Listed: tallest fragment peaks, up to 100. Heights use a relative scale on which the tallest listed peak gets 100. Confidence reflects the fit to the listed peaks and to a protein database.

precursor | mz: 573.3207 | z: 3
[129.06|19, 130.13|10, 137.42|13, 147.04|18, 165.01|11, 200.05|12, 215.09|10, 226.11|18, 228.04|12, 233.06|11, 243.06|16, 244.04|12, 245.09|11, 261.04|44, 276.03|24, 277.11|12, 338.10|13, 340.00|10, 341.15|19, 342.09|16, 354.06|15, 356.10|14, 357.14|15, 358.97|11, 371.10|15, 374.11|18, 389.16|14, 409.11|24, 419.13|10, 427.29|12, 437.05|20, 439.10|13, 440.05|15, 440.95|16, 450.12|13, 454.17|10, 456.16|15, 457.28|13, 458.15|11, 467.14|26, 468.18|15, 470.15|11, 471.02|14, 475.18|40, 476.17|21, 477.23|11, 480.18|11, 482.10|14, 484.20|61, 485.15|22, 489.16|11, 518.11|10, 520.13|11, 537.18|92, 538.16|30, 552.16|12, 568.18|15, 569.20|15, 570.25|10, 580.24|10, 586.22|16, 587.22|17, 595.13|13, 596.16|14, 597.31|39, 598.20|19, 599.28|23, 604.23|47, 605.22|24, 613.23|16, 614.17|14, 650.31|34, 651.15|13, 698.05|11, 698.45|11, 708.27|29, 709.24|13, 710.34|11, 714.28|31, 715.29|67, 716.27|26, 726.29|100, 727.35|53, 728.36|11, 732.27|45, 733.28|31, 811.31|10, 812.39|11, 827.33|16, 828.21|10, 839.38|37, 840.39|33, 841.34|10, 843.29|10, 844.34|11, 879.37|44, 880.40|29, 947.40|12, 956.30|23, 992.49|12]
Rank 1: KQNIIEIFQETLNK, 99%
Modified residues: none; Formula: C77H128N20O24; Monoisotopic mass: 1716.9410 Da; Mass error: -0.4 ppm; Matched intensity: 47%; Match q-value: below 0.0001; Protein match: Gas vesicle synthesis GvpLGvpF (Tery_2339, Q112L5); Protein's organism: Trichodesmium erythraeum; Precursor neutral mass: 1716.940 Da; Residues whose order the peaks leave open: K1-N3
Assigned peaks:
y1	147.04
y2	261.04
y3	374.11
y4	475.18
y5	604.23
y6	732.27
y7	879.37
y7++	440.05
y8	992.49
b3	371.10
b4	484.20
b5	597.31
b6	726.29
b7	839.38
y3-H2O	356.10
y3-NH3	357.14
y5-H2O	586.22
y5-NH3	587.22
y6-NH3	715.29
b3-NH3	354.06
b4-NH3	467.14
b5-NH3	580.24
b6-H2O	708.27
y1-H2O or b2++	129.06
y2-H2O or b4++	243.06
b4 isotope	485.15
b5 isotope	598.20
y5 isotope	605.22
b6-H2O isotope	709.24
y6-NH3 isotope	716.27
b6 isotope	727.35
y7 isotope	880.40

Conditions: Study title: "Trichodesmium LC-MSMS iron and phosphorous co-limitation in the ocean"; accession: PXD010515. Material from Trichodesmium erythraeum IMS101 was analysed. Sample details: strain: IMS101. The peptides come from proteins digested with trypsin. Acquisition instrument: Orbitrap Fusion. Expect fragment mass errors of up to 0.5 m/z.